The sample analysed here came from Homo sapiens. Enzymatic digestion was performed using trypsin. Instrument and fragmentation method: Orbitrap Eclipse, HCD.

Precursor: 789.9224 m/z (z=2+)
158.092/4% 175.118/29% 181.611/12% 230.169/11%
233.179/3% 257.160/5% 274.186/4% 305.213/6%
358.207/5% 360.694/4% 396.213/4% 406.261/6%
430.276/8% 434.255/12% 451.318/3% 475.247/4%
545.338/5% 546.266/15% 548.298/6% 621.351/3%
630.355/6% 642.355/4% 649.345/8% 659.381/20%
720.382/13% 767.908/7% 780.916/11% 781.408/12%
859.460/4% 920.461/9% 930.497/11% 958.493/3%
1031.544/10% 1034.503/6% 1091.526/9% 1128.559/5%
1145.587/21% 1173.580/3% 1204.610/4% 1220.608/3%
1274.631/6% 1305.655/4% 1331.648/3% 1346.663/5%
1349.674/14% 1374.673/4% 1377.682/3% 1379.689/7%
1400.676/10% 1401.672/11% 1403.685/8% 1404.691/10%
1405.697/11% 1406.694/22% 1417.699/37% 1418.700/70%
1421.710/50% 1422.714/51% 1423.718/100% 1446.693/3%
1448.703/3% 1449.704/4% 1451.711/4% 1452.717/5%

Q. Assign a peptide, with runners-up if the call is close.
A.
- (+304.21)-ENTAAENGLTVR (99%)

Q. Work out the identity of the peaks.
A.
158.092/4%[y1-NH3] 175.118/29%[y1] 181.611/12%[unassigned] 230.169/11%[unassigned]
233.179/3%[unassigned] 257.160/5%[y2-NH3] 274.186/4%[y2] 305.213/6%[tag ion]
358.207/5%[y3-NH3] 360.694/4%[unassigned] 396.213/4%[unassigned] 406.261/6%[a1]
430.276/8%[unassigned] 434.255/12%[b1] 451.318/3%[unassigned] 475.247/4%[unassigned]
545.338/5%[y5] 546.266/15%[unassigned] 548.298/6%[b2] 621.351/3%[a3]
630.355/6%[unassigned] 642.355/4%[y6-NH3] 649.345/8%[b3] 659.381/20%[y6]
720.382/13%[b4] 767.908/7%[unassigned] 780.916/11%[precursor-H2O(2+)] 781.408/12%[precursor-NH3(2+)]
859.460/4%[y8] 920.461/9%[b6] 930.497/11%[y9] 958.493/3%[unassigned]
1031.544/10%[y10] 1034.503/6%[b7] 1091.526/9%[b8] 1128.559/5%[y11-NH3]
1145.587/21%[y11] 1173.580/3%[unassigned] 1204.610/4%[b9] 1220.608/3%[unassigned]
1274.631/6%[unassigned] 1305.655/4%[b10] 1331.648/3%[unassigned] 1346.663/5%[unassigned]
1349.674/14%[unassigned] 1374.673/4%[unassigned] 1377.682/3%[unassigned] 1379.689/7%[unassigned]
1400.676/10%[unassigned] 1401.672/11%[unassigned] 1403.685/8%[unassigned] 1404.691/10%[unassigned]
1405.697/11%[unassigned] 1406.694/22%[unassigned] 1417.699/37%[unassigned] 1418.700/70%[unassigned]
1421.710/50%[unassigned] 1422.714/51%[unassigned] 1423.718/100%[unassigned] 1446.693/3%[unassigned]
1448.703/3%[unassigned] 1449.704/4%[unassigned] 1451.711/4%[unassigned] 1452.717/5%[unassigned]

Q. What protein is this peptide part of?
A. General transcription factor 3C polypeptide 1 (GTF3C1, Q12789), residues 1144 to 1155.